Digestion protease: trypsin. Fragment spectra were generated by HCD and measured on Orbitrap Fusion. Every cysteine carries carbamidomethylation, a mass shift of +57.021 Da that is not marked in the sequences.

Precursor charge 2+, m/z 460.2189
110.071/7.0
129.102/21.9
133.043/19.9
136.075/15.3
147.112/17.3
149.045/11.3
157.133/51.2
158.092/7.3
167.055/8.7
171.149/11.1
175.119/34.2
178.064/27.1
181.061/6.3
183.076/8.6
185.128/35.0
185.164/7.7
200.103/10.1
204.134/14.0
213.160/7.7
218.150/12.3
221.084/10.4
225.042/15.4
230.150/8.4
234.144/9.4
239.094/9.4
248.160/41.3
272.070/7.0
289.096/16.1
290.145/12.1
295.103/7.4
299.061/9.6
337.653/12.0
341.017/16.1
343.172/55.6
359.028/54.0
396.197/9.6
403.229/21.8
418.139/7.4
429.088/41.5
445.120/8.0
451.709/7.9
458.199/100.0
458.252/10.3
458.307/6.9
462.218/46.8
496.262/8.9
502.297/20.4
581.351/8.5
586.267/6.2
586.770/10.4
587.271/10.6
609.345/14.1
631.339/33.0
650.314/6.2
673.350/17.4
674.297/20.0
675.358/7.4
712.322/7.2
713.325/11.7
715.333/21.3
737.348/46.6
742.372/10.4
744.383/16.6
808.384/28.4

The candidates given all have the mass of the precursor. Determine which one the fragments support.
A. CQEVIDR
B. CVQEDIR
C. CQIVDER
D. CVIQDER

Candidate A, CQEVIDR.

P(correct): 0.99
Explained peaks: 133.043 [a1] | 158.092 [y1-NH3] | 175.119 [y1] | 272.070 [b2-NH3] | 289.096 [b2] | 290.145 [y2] | 403.229 [y3] | 418.139 [b3] | 451.709 [prec-NH3++] | 502.297 [y4] | 631.339 [y5] | 742.372 [y6-NH3]